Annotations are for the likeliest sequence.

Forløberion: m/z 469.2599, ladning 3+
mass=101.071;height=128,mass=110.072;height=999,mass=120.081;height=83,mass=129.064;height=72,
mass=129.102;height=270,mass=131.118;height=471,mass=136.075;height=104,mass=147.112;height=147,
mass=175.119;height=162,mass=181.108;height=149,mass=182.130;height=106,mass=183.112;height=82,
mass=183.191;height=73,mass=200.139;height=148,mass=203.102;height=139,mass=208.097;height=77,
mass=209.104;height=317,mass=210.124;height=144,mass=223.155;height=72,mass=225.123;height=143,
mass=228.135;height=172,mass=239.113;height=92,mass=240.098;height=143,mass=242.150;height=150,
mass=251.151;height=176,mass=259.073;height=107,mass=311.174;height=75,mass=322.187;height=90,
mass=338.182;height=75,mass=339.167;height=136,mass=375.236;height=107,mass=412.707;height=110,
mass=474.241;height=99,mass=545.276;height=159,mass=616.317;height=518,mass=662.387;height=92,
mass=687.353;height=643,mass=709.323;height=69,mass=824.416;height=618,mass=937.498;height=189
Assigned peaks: {"y1": 175.119, "y4": 474.241, "y5": 545.276, "y6": 616.317, "y7": 687.353, "y8": 824.416, "y8^2": 412.707, "y9": 937.498, "b2": 242.150, "b2-17": 225.123, "internal HA-28": 181.108, "internal QV-28": 200.139, "internal HA": 209.104, "internal IH-28": 223.155, "internal QV": 228.135, "internal IH": 251.151, "internal IHA": 322.187, "imm(Q)": 101.071, "imm(H)": 110.072}
What it could be:
- IQQVIHAAAQNGR | near certain
Precursor error: -0.5 ppm
Share of listed intensity explained: 65%
Cleavages seen: 8 of 12
Protein: Ribonuclease J2 (rnjB, O31760)

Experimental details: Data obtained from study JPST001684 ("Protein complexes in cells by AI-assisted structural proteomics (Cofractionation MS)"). The specimen is from Bacillus subtilis subsp. subtilis str. 168. Peptides were produced with trypsin as the protease. Spectra from Q Exactive.